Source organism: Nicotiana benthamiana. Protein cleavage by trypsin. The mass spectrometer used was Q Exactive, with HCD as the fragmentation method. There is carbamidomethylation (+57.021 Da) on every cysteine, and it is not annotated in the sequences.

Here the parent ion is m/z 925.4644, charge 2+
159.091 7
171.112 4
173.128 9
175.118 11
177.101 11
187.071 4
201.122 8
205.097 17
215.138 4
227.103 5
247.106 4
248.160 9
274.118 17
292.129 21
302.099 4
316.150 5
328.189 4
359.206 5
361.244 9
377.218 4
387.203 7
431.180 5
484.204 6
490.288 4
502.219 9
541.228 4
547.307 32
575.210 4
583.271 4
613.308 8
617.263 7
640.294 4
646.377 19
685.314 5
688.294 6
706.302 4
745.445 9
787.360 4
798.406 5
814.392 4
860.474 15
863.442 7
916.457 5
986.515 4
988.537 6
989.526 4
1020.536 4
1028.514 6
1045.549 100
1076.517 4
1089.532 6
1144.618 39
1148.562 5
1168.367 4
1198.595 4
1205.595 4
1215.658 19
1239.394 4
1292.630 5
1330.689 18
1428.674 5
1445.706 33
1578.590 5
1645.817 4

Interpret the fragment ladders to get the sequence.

Since the precursor at m/z 925.4644 has charge 2+, its neutral mass is 1848.914 Da.

From the C-terminus, the y series, with water plus one proton (19.018) as its origin:
y2 248.160: +229.142 = perhaps K + T (order unknown)
y3 361.244: +113.084 = L/I
y4 490.288: +129.044 = E
y5 547.307: +57.019 = G
y6 646.377: +99.070 = V
y7 745.445: +99.068 = V
y8 860.474: +115.029 = D
y9 988.537: +128.063 = Q
y10 1045.549: +57.012 = G
y11 1144.618: +99.069 = V
y12 1215.658: +71.040 = A
y13 1330.689: +115.031 = D
y14 1445.706: +115.017 = D
y16 1645.817: +200.111 = perhaps L/I + S, or T + V (order unknown)
Final y -> MH+: 204.10 = perhaps F + G (order unknown)

b-ion ladder, read starting at the N-terminus, from a single proton (1.007):
b2 205.097: +204.090 = perhaps F + G (order unknown)
b3 292.129: +87.032 = S
b 706.302: +414.173 = unidentified residues

The complement of y 1445.706 lies 113.09 from b 292.129: L/I

The steps fix (204.090 Da)SLDDAVGQDVVGEL(229.142 Da), where a mass stands for residues that they leave open. Read L as L or I.

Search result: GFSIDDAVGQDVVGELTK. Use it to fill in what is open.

204.090: GF, 204.090 by calculation
229.142: TK, 229.143 by calculation
Total: 1848.911 Da calculated, 1848.914 Da from the precursor.

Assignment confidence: almost certain, 99%
Marked peaks: 1045.55 y10; 1144.62 y11; 1445.71 y14; 547.31 y5; 292.13 b3; 646.38 y6; 1215.66 y12; 1330.69 y13; 274.12 b3-H2O; 205.10 b2; 860.47 y8; 177.10 a2; 248.16 y2; 361.24 y3; 745.45 y7; 173.13 int. SI-CO; 201.12 int. SI; 387.20 b4-H2O; 688.29 b7-H2O; 988.54 y9; 316.15 int. SID; 916.46 precursor-H2O 2+; 1428.67 y14-NH3; 431.18 int. SIDD; 706.30 b7; 187.07 int. DA; 215.14 int. LT; 490.29 y4; 787.36 b8-H2O; 302.10 int. DDA; 171.11 int. AV; 1645.82 y16